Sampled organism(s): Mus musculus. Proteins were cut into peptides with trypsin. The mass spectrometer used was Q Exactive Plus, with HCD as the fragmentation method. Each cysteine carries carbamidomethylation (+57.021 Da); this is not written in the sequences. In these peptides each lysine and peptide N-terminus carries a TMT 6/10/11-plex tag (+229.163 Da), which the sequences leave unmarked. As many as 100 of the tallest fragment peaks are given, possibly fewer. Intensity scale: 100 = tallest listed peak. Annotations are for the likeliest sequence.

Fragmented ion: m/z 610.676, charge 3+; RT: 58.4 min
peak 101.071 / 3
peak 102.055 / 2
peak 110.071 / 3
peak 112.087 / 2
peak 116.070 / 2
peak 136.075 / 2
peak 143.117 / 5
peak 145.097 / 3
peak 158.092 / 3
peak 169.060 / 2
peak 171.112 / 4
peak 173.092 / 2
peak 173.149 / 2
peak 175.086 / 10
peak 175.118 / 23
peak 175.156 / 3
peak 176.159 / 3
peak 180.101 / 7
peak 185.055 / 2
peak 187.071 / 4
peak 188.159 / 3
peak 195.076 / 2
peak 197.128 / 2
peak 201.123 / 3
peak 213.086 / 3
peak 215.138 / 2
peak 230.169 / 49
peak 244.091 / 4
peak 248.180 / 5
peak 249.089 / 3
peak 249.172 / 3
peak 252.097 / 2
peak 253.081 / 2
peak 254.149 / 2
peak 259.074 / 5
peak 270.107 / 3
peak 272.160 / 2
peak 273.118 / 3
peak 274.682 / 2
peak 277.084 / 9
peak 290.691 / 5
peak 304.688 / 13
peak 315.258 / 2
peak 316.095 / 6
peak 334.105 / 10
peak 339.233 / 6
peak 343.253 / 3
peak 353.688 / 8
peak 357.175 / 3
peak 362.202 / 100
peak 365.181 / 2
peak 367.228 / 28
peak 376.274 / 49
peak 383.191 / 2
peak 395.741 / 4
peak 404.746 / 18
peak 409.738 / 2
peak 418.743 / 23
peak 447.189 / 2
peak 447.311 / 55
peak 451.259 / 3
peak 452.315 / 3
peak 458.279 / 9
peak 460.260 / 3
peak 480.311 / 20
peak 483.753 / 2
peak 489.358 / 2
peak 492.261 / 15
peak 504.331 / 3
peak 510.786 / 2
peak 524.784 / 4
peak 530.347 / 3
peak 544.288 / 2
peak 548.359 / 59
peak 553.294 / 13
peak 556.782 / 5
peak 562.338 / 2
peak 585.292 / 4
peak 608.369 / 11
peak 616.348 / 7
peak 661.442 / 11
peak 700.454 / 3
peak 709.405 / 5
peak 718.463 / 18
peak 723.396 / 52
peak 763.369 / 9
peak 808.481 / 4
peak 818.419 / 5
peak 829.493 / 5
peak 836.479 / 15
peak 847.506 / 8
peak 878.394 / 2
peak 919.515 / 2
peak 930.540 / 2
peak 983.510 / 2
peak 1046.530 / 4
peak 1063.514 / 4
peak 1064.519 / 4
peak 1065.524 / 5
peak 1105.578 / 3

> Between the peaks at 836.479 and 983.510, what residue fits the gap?
The residue matching the gap of 147.031 is methionine (M) with oxidation, residue mass 147.035.

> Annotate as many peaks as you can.
immonium Q = 101.071, immonium E = 102.055, immonium H = 110.071, internal-GL-CO = 143.117, internal-TA-CO = 145.097, internal-EG-H2O = 169.060, internal-GL = 171.112, internal-TA = 173.092, internal-EG = 187.071, internal-LT-H2O = 197.128, internal-LT = 215.138, whole tag = 230.169, internal-QD = 244.091, internal-M(+15.99)E-CO = 249.089, internal-GLT-H2O = 254.149, internal-M(+15.99)E-H2O = 259.074, internal-GLT = 272.160, y3^2 = 274.682, internal-M(+15.99)E = 277.084, b3^2 = 304.688, internal-M(+15.99)EG-H2O = 316.095, internal-M(+15.99)EG = 334.105, a1 = 339.233, b4-NH3^2 = 353.688, internal-LQD = 357.175, b4^2 = 362.202, b1 = 367.228, y1 = 376.274, b5-H2O^2 = 409.738, b5^2 = 418.743, internal-LM(+15.99)EG = 447.189, y2 = 447.311, a2 = 452.315, b2 = 480.311, b6-NH3^2 = 483.753, b6^2 = 492.261, y3-H2O = 530.347, y3 = 548.359, b7^2 = 556.782, b8^2 = 585.292, b3 = 608.369, y4 = 661.442, y5-H2O = 700.454, y5 = 718.463, b4 = 723.396, a5 = 808.481, y6-H2O = 829.493, b5 = 836.479, y6 = 847.506, b6-CH4SO = 919.515, y7-CH4SO = 930.540, b6 = 983.510, b8-CH4SO = 1105.578

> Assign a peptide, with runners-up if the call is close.
HLQDLM(+15.99)EGLTAK (confidence 0.99)

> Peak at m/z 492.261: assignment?
Identity of m/z 492.261: b6^2 - the first 6 residues (HLQDLM), charge 2+.